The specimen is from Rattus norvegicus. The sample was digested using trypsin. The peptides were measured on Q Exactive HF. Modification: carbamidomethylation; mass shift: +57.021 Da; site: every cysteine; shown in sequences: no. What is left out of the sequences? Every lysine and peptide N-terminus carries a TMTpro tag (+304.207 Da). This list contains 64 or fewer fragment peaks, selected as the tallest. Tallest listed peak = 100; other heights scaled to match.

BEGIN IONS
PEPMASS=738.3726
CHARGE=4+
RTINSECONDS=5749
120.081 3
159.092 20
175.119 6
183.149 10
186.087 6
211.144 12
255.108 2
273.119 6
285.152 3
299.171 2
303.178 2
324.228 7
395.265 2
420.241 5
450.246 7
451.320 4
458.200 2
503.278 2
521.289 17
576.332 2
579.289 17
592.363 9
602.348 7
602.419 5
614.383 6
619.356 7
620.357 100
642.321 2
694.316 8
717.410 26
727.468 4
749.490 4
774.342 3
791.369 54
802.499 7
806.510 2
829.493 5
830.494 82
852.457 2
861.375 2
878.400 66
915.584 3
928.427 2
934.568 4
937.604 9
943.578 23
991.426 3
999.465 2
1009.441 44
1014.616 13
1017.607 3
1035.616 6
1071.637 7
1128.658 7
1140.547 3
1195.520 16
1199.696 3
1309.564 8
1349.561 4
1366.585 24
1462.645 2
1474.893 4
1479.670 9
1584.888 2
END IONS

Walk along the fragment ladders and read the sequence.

Neutral precursor mass: 2949.461 Da, from m/z 738.3726 at charge 4+.

y series, C-terminal residue first, counted from water plus a proton (19.018):
y1 175.119: +156.101 = R
y2 303.178: +128.059 = Q
y3 450.246: +147.068 = F
y4 579.289: +129.043 = E
y5 694.316: +115.027 = D
y6 791.369: +97.053 = P
y7 878.400: +87.031 = S
y8 1009.441: +131.041 = M
y9 1195.520: +186.079 = W
y10 1309.564: +114.044 = N
y11 1366.585: +57.021 = G
y12 1479.670: +113.085 = L/I
Subtracting the last y ion from MH+: 1470.80 = a stretch that the mass alone does not identify

The b ions, taken from the N-terminus, build up from a proton (1.007):
b1 420.241: +419.234 = D with the terminal +304.21
b2 521.289: +101.048 = T
b3 620.357: +99.068 = V
b4 717.410: +97.053 = P
b5 830.494: +113.084 = L/I
b6 943.578: +113.084 = L/I
b7 1014.616: +71.038 = A
b8 1071.637: +57.021 = G
b9 1128.658: +57.021 = G
b10 1199.696: +71.038 = A
b(n) 1584.888: +385.192 = a stretch that the mass alone does not identify

From b 1199.696, y 1479.670 and the neutral mass: 272.11 = a stretch that the mass alone does not identify

These singly charged ions give only part of the sequence: DTVPLLAGGA<272.11>LGNWMSPDEFQR. L is written for L/I.

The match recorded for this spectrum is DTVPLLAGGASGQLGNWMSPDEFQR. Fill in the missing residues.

Gap 272.11 -> SGQ (272.112)
Its calculated mass is 2949.462 Da, and the precursor gives 2949.461.

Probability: 0.99
Labelled peaks:
| m/z | ion |
|---|---|
| 120.081 | imm. F |
| 159.092 | imm. W |
| 175.119 | y1 |
| 183.149 | int. PL-CO |
| 186.087 | int. GQ |
| 211.144 | int. PL |
| 255.108 | int. SGQ-H2O |
| 273.119 | int. SGQ |
| 299.171 | int. GQL |
| 303.178 | y2 |
| 324.228 | int. PLL |
| 395.265 | int. PLLA |
| 420.241 | b1 |
| 450.246 | y3 |
| 503.278 | b2-H2O |
| 521.289 | b2 |
| 579.289 | y4 |
| 592.363 | a3 |
| 602.348 | b3-H2O |
| 620.357 | b3 |
| 694.316 | y5 |
| 717.410 | b4 |
| 774.342 | y6-NH3 |
| 791.369 | y6 |
| 802.499 | a5 |
| 830.494 | b5 |
| 861.375 | y7-NH3 |
| 878.400 | y7 |
| 915.584 | a6 |
| 943.578 | b6 |
| 991.426 | y8-H2O |
| 1009.441 | y8 |
| 1014.616 | b7 |
| 1071.637 | b8 |
| 1128.658 | b9 |
| 1195.520 | y9 |
| 1199.696 | b10 |
| 1309.564 | y10 |
| 1349.561 | y11-NH3 |
| 1366.585 | y11 |
| 1462.645 | y12-NH3 |
| 1479.670 | y12 |
| 1584.888 | b14 |